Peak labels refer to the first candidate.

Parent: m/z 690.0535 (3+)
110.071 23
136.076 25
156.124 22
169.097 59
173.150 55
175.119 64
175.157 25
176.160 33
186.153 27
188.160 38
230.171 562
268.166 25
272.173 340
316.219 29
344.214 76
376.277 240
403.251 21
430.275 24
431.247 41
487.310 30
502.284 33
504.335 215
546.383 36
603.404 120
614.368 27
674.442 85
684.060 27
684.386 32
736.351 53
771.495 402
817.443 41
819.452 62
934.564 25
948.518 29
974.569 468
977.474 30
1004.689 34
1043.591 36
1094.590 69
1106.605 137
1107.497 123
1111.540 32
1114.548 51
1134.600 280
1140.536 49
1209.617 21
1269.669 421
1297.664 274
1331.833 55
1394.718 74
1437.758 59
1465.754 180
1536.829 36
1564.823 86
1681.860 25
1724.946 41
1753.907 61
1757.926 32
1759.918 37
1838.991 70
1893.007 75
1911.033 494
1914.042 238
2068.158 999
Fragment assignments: imm. Y (136.076) | whole tag (230.171) | PAV internal (268.166) | a1 (316.219) | b1 (344.214) | y1 (376.277) | a2 (403.251) | b4(2+) (430.275) | b2 (431.247) | y2-NH3 (487.310) | b3 (502.284) | y2 (504.335) | y3 (603.404) | y4 (674.442) | precursor-NH3(3+) (684.386) | y5 (771.495) | y10(2+) (819.452) | y6 (934.564) | b5 (974.569) | y7 (1094.590) | a6 (1106.605) | b6 (1134.600) | y8 (1209.617) | a7 (1269.669) | b7 (1297.664) | b8 (1394.718) | a9 (1437.758) | b9 (1465.754) | a10 (1536.829) | b10 (1564.823) | y11 (1724.946) | precursor (2068.158)
Possible sequences:
1. [TMT6plex]-NSAK[TMT6plex]DC[Carbamidomethyl]YPAVQK[TMT6plex] (confidence 99%)
Modified residues: a TMT 6/10/11-plex tag on the N-terminus, a TMT 6/10/11-plex tag on K4, carbamidomethylation on C6 and a TMT 6/10/11-plex tag on K12
Calculated mass: 2067.1391 Da
Mass error: -0.2 ppm
Matched intensity: 69%
Bond coverage: 11 of 11
Protein: Importin subunit beta-1 (KPNB1, Q14974)
Precursor neutral mass: 2067.139 Da
Order not fixed by the main ion series: none

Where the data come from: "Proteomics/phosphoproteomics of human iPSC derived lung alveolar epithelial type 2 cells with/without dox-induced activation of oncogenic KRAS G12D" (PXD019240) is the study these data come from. Derived from Homo sapiens. The sample: strain: iPSC line with NKX2-1 GFP and SFTPC tdTomato reporters; material: iPSC-derived alveolar epithelial type 2 cells; genotype: doxycycline-inducible KRAS G12D in AAVS1; extract: whole proteome; tmt mix: doxycycline vs vehicle. Proteolysis was carried out with trypsin. Acquired on Q Exactive HF-X. Multiply charged fragments may be listed at their singly charged m/z, since the data were charge-deconvoluted.